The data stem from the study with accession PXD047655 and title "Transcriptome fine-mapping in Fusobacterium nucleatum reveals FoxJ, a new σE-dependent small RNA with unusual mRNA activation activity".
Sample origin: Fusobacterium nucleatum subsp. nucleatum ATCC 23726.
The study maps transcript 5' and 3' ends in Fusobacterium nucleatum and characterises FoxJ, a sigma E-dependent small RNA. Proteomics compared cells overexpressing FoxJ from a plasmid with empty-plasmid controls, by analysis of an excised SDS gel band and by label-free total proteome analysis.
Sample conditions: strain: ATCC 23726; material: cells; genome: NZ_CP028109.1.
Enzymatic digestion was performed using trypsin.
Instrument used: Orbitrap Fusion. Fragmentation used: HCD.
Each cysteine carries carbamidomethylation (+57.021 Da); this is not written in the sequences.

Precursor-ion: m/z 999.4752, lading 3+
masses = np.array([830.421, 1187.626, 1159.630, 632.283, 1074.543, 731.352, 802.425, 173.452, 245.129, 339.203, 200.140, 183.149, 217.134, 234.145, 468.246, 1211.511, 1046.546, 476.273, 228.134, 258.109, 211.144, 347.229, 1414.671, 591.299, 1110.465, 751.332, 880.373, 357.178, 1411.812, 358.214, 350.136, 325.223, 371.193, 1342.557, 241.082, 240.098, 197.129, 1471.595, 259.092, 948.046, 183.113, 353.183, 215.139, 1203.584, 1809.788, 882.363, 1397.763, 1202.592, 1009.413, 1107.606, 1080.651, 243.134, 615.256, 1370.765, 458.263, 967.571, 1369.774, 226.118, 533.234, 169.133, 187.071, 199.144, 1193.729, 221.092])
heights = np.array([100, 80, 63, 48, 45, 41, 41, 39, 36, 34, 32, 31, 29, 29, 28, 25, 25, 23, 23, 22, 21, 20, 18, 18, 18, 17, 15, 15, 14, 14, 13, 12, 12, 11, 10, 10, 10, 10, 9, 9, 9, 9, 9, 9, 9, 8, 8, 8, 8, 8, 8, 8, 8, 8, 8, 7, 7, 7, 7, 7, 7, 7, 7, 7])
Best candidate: RMGATDVVPFLPIQEMTTEECN(deam)EISK
Est. probability: 0.99
Close rivals: nothing close
Bonds covered: 17 of 25; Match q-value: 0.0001; Taxon: Fusobacterium nucleatum
Peak identities: int VP-CO at 169.133; int LP-CO at 183.149; int VP at 197.129; int VV at 199.144; int LP at 211.144; int EI-CO at 215.139; int PF-CO at 217.134; y(2) at 234.145; int QE-H2O at 240.098; int EE-H2O at 241.082; int EI at 243.134; int PF at 245.129; int QE at 258.109; int EE at 259.092; int PIQ at 339.203; y(3) at 347.229; int IQE-H2O at 353.183; b(7)-H2O^2+ at 357.178; int PFL at 358.214; int IQE at 371.193; y(4)-H2O at 458.263; int PIQE at 468.246; y(4) at 476.273; y(5) at 591.299; b(6)-NH3 at 615.256; b(6) at 632.283; b(7) at 731.352; y(6) at 751.332; a(8) at 802.425; b(8) at 830.421; y(7) at 880.373; y(8) at 1009.413; a(10) at 1046.546; b(10) at 1074.543; y(9) at 1110.465; a(11) at 1159.630; b(11) at 1187.626; y(10) at 1211.511; y(11) at 1342.557; a(13) at 1369.774; b(13) at 1397.763; y(12) at 1471.595; y(15) at 1809.788